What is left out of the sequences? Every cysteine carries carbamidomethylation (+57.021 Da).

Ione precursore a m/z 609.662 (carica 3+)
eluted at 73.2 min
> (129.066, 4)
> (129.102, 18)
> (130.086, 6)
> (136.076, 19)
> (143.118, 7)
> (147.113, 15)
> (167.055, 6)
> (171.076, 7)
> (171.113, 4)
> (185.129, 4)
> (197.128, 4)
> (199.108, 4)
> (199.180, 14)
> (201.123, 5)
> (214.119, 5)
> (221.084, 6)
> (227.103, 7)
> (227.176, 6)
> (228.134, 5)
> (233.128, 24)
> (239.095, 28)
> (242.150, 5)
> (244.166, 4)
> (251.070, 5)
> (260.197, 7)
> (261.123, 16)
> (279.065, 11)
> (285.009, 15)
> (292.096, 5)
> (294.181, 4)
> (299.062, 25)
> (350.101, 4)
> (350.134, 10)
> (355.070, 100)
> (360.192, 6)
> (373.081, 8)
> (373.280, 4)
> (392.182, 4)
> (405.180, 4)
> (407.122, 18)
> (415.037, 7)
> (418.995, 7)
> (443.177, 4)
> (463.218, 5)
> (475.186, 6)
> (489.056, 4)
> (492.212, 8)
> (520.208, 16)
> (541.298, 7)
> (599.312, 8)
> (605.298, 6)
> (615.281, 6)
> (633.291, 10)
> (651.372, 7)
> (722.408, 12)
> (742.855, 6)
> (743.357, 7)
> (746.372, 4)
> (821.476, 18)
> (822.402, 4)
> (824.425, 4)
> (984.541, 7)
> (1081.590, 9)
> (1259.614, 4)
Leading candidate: DM[Dioxidation]AGLLLPYVAYDLIK (confidence 85%) or none of these (confidence 15%)
PTMs: dioxidation on M2; Explained intensity: 41%; Backbone bonds with an ion: 13 of 15; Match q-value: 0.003; Protein match: Conserved carboxylase region (Cthe_0701, A3DDA7); Stretches of unproven order: D1-M2, Y12-D13
Assignments:
m/z 136.076: imm Y
m/z 407.122: b4
m/z 129.102: y1-H2O
m/z 821.476: y7
m/z 520.208: b5
m/z 147.113: y1
m/z 722.408: y6
m/z 279.065: b2
m/z 350.134: int AYD
m/z 633.291: b6
m/z 1081.590: y9
m/z 492.212: a5
m/z 260.197: y2
m/z 984.541: y8
m/z 541.298: y9++
m/z 651.372: y5
m/z 360.192: int PYV
m/z 130.086: y1-NH3
m/z 615.281: b6-H2O
m/z 605.298: a6
m/z 251.070: a2
m/z 242.150: int AGL
m/z 292.096: int M[Dioxidation]AG
m/z 463.218: int AYDL
m/z 350.101: b3
m/z 392.182: int YDL
m/z 405.180: int M[Dioxidation]AGL
m/z 746.372: b7
m/z 373.280: y3

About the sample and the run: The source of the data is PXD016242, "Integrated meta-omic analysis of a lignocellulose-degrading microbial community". Recorded for this sample: organism: SEM1b microbial consortium (Ruminiclostridium thermocellum, Coprothermobacter proteolyticus, Methanothermobacter thermautotrophicus and others); material: cells from culture; medium: spruce cellulose medium; time: 23 h. Enzyme used for proteolysis: trypsin. Instrument = Q Exactive; fragmentation = HCD.